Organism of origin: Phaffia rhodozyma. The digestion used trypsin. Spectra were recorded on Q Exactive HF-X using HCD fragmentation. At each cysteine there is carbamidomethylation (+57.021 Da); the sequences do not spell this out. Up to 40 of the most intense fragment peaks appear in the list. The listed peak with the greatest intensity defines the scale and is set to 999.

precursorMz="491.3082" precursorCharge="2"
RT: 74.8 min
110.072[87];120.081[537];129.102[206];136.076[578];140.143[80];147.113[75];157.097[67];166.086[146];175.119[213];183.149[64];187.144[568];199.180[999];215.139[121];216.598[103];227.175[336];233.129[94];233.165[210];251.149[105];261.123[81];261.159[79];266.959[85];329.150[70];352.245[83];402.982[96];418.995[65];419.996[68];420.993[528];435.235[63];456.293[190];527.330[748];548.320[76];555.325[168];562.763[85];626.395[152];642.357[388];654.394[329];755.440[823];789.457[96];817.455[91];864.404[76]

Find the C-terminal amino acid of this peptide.
Arginine (R).

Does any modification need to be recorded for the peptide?
No modification to report.

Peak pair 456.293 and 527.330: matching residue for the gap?
Subtraction gives 71.037, which matches the residue mass of alanine (A) (71.037).

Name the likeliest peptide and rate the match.
LILDAPALR [99%]

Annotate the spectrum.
{"y(1)+": 175.119, "y(4)+": 456.293, "y(5)+": 527.330, "y(6)+": 642.357, "y(7)+": 755.440, "b(2)+": 227.175, "a(2)+": 199.180}

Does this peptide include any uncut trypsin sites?
None.

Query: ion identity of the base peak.
The m/z 199.180 peak is a(2)+, meaning the first 2 residues (LI), charge 1+, minus CO.

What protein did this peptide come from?
UDP-glucose 6-dehydrogenase (A0A0F7SRR8), residues 447 to 455.

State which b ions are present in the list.
b2.